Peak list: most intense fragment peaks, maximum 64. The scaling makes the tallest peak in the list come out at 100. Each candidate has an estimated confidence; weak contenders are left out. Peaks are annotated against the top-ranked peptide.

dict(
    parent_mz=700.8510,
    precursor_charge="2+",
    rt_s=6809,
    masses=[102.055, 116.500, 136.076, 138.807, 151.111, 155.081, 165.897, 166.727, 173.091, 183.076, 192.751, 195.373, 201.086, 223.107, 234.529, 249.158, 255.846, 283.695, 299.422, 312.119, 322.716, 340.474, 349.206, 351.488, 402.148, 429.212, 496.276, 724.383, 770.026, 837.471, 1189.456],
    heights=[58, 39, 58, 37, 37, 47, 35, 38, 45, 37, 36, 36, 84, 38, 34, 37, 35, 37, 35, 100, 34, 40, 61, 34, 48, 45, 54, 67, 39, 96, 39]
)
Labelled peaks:
m/z 349.21: y3 +TTK
m/z 496.28: y4 +F
m/z 724.38: y6 +DL
m/z 837.47: y7 +L
m/z 201.09: b2 +EA
m/z 183.08: b2-H2O
m/z 312.12: b3-H2O
m/z 102.06: a1
m/z 173.09: a2
m/z 136.08: imm Y
Plausible peptides:
  EAEAYLDLFTTK 0.90
Mods: none
Formula: C64H97N13O22
Mass error: +0.2 ppm
Cleavages seen: 5 of 11
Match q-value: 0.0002
Protein match: KH domain-containing, RNA-binding, signal transduction-associated protein 1 (KHDRBS1, A0A671TK17)
Protein positions: 44-55
Neutral mass: 1399.687 Da
Residues the ladder does not order: E1-A2, E3-Y5, D7-L8, T10-K12

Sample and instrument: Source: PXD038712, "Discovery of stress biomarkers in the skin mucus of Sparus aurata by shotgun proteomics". Organism: Sparus aurata. Sample details: material: skin mucus; treatment: hypoxia. The protein sample was treated with trypsin for digestion. MS/MS acquired on Q Exactive.